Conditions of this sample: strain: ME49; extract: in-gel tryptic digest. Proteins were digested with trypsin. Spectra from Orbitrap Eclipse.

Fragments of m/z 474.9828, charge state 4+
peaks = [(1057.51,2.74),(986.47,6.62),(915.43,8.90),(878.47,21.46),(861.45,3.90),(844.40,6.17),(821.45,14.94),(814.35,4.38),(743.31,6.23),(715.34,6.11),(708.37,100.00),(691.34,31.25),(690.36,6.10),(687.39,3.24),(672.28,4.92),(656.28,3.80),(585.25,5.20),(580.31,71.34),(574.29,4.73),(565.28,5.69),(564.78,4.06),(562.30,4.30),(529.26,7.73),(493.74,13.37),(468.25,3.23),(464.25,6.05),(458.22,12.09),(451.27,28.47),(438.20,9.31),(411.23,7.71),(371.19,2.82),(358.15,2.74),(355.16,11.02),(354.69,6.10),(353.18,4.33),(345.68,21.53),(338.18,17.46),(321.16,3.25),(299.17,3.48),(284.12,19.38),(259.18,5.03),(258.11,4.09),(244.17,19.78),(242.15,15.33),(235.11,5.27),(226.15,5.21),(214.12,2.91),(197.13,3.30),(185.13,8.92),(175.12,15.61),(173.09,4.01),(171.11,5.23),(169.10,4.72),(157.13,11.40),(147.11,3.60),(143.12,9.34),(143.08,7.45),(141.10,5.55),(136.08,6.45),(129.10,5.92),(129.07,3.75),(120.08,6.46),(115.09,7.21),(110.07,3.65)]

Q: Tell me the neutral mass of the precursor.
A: 1895.902 Da, where the mass equals 4 times (m/z − 1.00728).

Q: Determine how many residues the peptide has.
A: 19 residues in total.

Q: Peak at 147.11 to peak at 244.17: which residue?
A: The separation is 97.06, consistent with proline (P) at residue mass 97.05.

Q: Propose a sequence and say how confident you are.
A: LAPADATEAAAAENHGYPK (prob. 0.99)

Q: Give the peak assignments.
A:
244.17 → y2
493.74 → y9^2+
458.22 → y8^2+
157.13 → a2
185.13 → b2
915.43 → y8
529.26 → y10^2+
986.47 → y9
136.08 → immonium Y
844.40 → y7
464.25 → y4
129.10 → y1-18
565.28 → y11^2+ 13C
226.15 → y2-18
564.78 → y11^2+
110.07 → immonium H
147.11 → y1
468.25 → b5
1057.51 → y10
Apparently also in the isolation window: AGLQELYR, 2+, precursor 475.26. Ions: b2 129.07, y1 175.12, b3 242.15, y2 338.18, y3 451.27, y4 580.31, y5 708.37, y6 821.45, y7 878.47